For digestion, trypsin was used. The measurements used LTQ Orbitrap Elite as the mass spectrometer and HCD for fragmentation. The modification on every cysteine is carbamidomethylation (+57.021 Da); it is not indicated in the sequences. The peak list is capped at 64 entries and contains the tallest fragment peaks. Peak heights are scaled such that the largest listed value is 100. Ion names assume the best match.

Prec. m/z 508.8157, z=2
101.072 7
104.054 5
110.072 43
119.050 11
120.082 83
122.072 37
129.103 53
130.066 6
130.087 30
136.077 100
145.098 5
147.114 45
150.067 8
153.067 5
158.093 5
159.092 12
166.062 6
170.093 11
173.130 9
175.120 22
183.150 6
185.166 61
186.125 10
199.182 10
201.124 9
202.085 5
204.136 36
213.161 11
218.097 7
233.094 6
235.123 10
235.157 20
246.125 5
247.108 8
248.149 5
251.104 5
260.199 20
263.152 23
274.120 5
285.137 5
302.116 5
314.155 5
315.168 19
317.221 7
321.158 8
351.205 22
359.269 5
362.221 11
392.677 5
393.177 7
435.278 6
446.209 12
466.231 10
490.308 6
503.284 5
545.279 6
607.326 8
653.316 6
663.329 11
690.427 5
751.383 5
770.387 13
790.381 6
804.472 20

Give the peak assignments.
185.166 -> a2 | 129.103 -> y1-H2O | 147.114 -> y1 | 130.087 -> y1-NH3 | 804.472 -> y7 | 260.199 -> y2 | 315.168 -> int INS | 446.209 -> int NSLM | 213.161 -> b2 | 490.308 -> y4 | 359.269 -> y3 | 104.054 -> immonium M | 690.427 -> y6

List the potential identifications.
VINSLMVLK
Estimated confidence: 99%

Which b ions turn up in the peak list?
b2.

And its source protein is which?
Carboxymuconolactone decarboxylase-like domain-containing protein (CAALFM_C111890WA, Q5A3J2), residues 147 to 155.